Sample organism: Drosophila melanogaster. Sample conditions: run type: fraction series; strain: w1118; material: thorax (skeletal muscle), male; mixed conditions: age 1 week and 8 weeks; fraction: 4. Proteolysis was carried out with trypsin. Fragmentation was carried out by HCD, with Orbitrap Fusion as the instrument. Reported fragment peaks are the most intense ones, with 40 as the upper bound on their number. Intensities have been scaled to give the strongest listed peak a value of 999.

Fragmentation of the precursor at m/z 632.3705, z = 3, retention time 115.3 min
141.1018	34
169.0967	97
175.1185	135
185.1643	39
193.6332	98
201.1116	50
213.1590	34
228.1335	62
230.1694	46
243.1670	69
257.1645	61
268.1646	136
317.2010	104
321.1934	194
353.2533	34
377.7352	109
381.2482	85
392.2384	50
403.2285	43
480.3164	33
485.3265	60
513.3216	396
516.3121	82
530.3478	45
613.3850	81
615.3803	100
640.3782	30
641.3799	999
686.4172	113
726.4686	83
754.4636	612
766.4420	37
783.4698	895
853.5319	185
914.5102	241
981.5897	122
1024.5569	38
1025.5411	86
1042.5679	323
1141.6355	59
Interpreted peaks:
mz,ion
641.3799,b4
783.4698,y7
754.4636,b5
513.3216,b3
1042.5679,y9
914.5102,y8
853.5319,b6
268.1646,int PAV
175.1185,y1
981.5897,b7
686.4172,y6
317.2010,b1
615.3803,y5
169.0967,int PA
1025.5411,y9-NH3
381.2482,int PAVI
726.4686,a5
516.3121,y4
613.3850,a4
228.1335,int VQ
485.3265,a3
1141.6355,y10
392.2384,y7^2+
230.1694,tag ion
403.2285,y3
185.1643,int LV-CO
1024.5569,y9-H2O
766.4420,y7-NH3
213.1590,int LV
141.1018,int PA-CO
480.3164,int PAVIV
Top hit: [TMT6plex]-SPVQLVQMPAVIVER
Match confidence: 0.99
Runners-up: none close
PTMs: a TMT 6/10/11-plex tag on the N-terminus
Formula: C82[13C]4H148N21[15N]O23S
Theoretical neutral mass: 1894.0913 Da
Precursor mass error: -0.9 ppm
Share of listed intensity explained: 89%
Bond coverage: 12 of 14